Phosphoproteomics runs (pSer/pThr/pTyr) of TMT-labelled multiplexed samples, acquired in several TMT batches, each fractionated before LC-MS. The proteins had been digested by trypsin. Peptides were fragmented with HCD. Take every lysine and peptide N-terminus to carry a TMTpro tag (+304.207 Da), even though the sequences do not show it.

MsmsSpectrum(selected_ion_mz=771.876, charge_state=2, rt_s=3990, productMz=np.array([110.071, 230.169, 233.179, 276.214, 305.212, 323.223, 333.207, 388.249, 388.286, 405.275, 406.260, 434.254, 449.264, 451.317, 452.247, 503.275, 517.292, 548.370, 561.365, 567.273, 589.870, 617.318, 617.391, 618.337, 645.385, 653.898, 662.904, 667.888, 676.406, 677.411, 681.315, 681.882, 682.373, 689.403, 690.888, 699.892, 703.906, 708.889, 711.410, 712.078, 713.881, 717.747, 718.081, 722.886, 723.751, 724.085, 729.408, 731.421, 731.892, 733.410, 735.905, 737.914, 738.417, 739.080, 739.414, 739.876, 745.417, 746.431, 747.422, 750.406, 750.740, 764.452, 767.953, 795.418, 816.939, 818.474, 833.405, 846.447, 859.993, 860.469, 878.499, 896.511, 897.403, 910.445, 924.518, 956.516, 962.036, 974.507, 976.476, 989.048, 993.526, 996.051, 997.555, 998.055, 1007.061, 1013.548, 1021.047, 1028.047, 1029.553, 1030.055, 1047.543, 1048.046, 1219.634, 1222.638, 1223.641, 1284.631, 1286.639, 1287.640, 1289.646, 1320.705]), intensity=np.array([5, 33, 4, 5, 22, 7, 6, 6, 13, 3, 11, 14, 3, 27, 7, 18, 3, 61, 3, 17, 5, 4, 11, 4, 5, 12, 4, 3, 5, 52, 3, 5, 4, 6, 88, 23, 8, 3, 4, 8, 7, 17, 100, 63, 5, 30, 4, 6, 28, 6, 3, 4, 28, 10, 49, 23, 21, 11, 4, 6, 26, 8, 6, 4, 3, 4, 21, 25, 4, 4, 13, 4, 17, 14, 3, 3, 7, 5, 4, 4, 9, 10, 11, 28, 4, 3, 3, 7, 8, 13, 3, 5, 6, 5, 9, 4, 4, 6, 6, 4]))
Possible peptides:
1. M[Oxidation]DNFS[Phospho]PK - very strong
Modifications: oxidation on M1 and phosphorylation on S5 | Share of listed intensity explained: 24% | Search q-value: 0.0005 | Observed mass: 1541.737 Da | Stretches of unproven order: F4-S5
Fragment assignments: {"305.21": "whole tag", "451.32": "y1", "452.25": "b1", "503.28": "b2-CH4SO", "548.37": "y2", "567.27": "b2", "617.32": "b3-CH4SO", "617.39": "y3-H3PO4", "681.32": "b3", "722.89": "precursor-H3PO4++", "739.88": "precursor-CH4SO++", "764.45": "y4-H3PO4", "878.50": "y5-H3PO4", "897.40": "b5-H3PO4", "976.48": "y5", "993.53": "y6-H3PO4"}